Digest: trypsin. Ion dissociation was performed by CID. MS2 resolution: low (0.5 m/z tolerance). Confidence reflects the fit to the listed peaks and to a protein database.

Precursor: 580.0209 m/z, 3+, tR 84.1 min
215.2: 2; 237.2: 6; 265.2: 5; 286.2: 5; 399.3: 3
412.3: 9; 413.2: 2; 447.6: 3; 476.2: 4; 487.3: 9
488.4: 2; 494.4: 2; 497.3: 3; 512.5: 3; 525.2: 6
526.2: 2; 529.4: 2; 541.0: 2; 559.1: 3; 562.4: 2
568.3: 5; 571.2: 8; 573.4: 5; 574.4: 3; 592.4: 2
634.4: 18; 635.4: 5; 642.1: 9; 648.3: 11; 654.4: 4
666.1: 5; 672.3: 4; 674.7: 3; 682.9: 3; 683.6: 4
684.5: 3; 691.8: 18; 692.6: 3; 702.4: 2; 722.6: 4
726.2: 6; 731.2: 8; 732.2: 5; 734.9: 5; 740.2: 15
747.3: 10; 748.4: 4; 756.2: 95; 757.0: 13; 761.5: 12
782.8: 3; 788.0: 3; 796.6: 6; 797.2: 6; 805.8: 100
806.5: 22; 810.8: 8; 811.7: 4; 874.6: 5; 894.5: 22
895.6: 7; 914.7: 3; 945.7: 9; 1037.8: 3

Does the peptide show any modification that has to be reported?
No.

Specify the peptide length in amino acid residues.
Its length is 15 residues.

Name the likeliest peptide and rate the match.
KVEVVIRPEDISLIK
Estimated confidence: 99%
Other candidates: -

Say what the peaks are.
| m/z | ion |
|---|---|
| 573.4 | y5+ |
| 592.4 | y10++ |
| 642.1 | y11++ |
| 691.8 | y12++ |
| 756.2 | y13++ |
| 805.8 | y14++ |
| 740.2 | b13++ |
| 731.2 | b13-H2O++ |
| 747.3 | y13-H2O++ or y13-NH3++ |

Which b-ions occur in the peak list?
b13.

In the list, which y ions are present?
y5, y10, y11, y12, y13 and y14.

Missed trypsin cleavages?
Count: 1. Location: after K1.

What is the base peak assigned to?
The peak at m/z 805.8 comes from y14++, that is, the last 14 residues (VEVVIRPEDISLIK), charge 2+.